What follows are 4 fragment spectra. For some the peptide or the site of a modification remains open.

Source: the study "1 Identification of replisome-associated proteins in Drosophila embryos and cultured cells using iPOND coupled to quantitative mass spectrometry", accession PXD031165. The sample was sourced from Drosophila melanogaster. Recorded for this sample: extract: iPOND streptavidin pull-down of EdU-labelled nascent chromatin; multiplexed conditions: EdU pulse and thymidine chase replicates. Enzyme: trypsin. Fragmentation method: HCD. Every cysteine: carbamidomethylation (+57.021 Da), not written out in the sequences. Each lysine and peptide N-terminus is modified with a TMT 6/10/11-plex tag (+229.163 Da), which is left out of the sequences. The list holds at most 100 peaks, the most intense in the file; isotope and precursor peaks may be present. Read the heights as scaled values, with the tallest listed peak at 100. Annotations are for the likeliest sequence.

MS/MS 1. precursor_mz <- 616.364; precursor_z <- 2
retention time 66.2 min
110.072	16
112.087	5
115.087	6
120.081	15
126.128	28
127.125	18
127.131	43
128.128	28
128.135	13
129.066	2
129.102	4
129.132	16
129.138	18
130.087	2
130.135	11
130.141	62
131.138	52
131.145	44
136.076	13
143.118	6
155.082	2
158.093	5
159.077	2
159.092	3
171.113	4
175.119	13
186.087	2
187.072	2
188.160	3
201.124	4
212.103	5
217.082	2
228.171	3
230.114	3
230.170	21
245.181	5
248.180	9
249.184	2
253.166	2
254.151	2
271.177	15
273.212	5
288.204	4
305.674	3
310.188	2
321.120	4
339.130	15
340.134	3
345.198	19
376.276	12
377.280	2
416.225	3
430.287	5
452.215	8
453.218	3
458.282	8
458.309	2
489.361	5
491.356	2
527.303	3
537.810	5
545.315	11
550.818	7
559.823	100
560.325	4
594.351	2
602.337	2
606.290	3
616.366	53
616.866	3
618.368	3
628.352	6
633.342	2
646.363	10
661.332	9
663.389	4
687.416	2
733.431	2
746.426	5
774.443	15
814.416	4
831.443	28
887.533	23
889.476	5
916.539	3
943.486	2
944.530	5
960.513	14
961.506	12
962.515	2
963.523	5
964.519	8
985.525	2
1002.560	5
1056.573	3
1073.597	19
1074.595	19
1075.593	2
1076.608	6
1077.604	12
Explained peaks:
mz,ion
175.119,y1
288.204,y2
687.416,y7
774.443,y8
887.533,y9
345.198,b1
458.282,b2
545.315,b3
944.530,b8
158.093,y1-NH3
271.177,y2-NH3
527.303,b3-H2O
430.287,a2
616.366,precursor++
112.087,immonium R-NH3
230.170,tag ion
126.128,reporter ion
127.125,reporter ion
127.131,reporter ion
128.128,reporter ion
128.135,reporter ion
129.132,reporter ion
129.138,reporter ion
130.135,reporter ion
130.141,reporter ion
131.138,reporter ion
131.145,reporter ion
616.866,precursor++ M+1
Ranking:
#1 DLSSGIAAIR (prob. 65%)
Measured neutral mass: 1230.713 Da

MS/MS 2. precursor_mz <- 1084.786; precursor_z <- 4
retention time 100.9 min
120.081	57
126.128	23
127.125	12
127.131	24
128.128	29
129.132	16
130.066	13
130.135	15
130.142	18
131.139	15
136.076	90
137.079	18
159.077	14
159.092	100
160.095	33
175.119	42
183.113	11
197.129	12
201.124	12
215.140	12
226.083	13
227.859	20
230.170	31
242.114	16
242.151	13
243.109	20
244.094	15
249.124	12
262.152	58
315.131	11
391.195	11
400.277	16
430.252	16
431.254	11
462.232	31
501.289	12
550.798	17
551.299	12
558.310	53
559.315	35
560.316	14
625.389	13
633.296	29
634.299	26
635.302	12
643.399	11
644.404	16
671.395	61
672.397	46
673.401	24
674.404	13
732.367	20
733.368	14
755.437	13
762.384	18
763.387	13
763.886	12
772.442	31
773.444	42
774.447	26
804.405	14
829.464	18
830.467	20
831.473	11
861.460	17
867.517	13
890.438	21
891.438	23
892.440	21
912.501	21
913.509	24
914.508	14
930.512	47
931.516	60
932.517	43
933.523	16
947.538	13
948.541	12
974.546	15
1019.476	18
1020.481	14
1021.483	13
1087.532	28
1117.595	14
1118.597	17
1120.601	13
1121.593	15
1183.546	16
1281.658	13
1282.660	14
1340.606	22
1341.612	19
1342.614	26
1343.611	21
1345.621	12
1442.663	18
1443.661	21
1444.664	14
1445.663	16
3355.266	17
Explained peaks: no ion series assigned
Ranking: unassigned
Measured neutral mass: 4335.115 Da

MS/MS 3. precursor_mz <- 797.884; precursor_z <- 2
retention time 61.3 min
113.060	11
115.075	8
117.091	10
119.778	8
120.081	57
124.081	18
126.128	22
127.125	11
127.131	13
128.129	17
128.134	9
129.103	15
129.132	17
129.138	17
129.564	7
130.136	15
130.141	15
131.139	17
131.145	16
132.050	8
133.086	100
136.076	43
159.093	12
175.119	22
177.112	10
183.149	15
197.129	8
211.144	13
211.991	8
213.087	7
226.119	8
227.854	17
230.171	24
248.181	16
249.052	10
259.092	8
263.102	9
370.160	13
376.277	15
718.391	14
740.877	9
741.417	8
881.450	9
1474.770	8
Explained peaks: no ion series assigned
Ranking: unidentified
Measured neutral mass: 1593.753 Da

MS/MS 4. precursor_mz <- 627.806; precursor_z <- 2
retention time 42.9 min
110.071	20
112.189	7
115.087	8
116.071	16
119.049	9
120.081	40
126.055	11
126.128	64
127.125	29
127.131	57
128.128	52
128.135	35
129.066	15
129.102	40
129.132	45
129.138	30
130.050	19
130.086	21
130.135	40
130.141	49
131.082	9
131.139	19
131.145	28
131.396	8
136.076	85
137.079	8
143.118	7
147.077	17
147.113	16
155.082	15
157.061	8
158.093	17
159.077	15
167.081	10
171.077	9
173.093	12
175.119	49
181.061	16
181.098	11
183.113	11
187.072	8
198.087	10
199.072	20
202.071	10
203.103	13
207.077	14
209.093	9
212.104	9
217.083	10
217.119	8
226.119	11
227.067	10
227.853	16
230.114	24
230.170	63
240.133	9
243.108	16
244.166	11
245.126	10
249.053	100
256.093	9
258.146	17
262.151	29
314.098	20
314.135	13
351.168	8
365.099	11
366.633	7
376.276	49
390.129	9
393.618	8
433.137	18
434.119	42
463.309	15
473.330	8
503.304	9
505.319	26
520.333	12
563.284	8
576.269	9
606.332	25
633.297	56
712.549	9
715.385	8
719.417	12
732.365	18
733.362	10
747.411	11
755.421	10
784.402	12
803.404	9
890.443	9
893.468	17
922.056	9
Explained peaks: no ion series assigned
Ranking: no peptide assigned
Measured neutral mass: 1253.597 Da